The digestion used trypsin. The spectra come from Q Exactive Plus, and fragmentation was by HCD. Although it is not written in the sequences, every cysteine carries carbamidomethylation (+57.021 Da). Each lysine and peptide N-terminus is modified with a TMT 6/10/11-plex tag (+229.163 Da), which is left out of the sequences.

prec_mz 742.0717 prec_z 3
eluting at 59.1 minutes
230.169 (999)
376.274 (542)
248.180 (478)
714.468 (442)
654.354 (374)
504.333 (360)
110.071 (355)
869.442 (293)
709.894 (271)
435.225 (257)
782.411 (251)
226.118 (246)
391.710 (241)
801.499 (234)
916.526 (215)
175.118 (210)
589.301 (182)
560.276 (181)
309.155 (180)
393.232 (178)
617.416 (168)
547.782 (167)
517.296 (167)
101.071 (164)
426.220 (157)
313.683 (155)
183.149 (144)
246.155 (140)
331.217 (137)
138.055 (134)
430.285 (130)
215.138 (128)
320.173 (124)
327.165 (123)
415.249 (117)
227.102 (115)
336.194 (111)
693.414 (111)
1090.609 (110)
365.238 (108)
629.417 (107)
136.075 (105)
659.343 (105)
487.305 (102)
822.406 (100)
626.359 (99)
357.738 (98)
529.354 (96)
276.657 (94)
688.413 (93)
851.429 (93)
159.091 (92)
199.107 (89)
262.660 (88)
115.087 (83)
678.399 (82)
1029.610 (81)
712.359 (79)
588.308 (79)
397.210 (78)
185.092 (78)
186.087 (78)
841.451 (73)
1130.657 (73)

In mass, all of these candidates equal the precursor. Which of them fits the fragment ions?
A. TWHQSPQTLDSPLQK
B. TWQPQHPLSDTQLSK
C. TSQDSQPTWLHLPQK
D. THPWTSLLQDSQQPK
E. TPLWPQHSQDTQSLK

A, sequence TWHQSPQTLDSPLQK.

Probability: 0.99
Labelled peaks:
tag ion: 230.169
y(1): 376.274
y(4): 714.468
b(3): 654.354
y(2): 504.333
Imm-H: 110.071
b(5): 869.442
b(5)^2: 435.225
b(4): 782.411
internal PQ: 226.118
b(4)^2: 391.710
y(5): 801.499
y(6): 916.526
b(8)-H2O^2: 589.301
internal PQT-H2O: 309.155
y(3): 617.416
b(7)^2: 547.782
b(2): 517.296
Imm-Q: 101.071
b(5)-H2O^2: 426.220
b(1): 331.217
internal TL: 215.138
internal PQT: 327.165
y(2)-NH3: 487.305
a(3): 626.359
y(4)^2: 357.738
b(5)-H2O: 851.429
Imm-W: 159.091
y(7): 1029.610
b(10)^2: 712.359
internal SP: 185.092
a(5): 841.451
y(8): 1130.657